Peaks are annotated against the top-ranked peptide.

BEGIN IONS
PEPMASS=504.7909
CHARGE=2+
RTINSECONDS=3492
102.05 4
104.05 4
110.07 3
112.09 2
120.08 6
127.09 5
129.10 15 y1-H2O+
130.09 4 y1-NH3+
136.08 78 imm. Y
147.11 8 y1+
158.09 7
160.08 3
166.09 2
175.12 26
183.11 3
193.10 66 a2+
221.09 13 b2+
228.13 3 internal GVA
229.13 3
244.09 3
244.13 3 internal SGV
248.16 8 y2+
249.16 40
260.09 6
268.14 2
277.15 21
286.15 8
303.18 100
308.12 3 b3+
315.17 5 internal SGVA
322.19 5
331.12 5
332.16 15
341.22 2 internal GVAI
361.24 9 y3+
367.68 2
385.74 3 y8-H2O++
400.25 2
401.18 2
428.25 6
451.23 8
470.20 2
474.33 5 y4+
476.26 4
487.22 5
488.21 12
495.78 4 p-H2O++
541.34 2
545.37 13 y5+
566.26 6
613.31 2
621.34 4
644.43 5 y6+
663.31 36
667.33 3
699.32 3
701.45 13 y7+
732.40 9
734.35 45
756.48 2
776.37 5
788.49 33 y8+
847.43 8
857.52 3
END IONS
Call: GYSGVAILTK
P(correct): 0.99
Could also be: none
Modifications: none | Formula: C46H77N11O14 | Monoisotopic mass: 1007.5651 Da | Precursor mass error: +2.1 ppm | Intensity explained: 40% | Neutral mass: 1007.567 Da
Likely interfering peptide: YLAPDEFR [z=2] - 175.12 y1+ | 277.15 b2+ | 322.19 y2+ | 451.23 y3+ | 566.26 y4+ | 663.31 y5+ | 734.35 y6+ | 847.43 y7+

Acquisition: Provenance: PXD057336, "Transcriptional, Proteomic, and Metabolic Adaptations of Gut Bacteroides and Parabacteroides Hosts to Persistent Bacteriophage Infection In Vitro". enzyme=trypsin. For these measurements the instrument was Orbitrap Exploris 480 and fragmentation was done by HCD.